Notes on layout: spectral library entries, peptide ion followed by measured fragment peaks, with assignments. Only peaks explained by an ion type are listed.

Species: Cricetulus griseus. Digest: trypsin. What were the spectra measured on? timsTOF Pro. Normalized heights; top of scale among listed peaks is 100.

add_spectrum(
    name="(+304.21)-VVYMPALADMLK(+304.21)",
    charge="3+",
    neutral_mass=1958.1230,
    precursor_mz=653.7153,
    mz_values=[136.077, 404.285, 451.321, 468.245, 503.346, 564.407, 638.417, 666.415, 695.446, 797.454, 810.472, 881.508, 965.542],
    intensity_values=[65.1, 30.4, 43.0, 12.0, 39.9, 25.9, 14.2, 100.0, 10.3, 90.0, 9.5, 12.4, 19.3],
    assignment=["imm Y", "b1", "y1", "int(PALAD)", "b2", "y2", "a3", "b3", "y3", "b4", "y4", "y5", "b6"]
)
Confidence in the match: 99%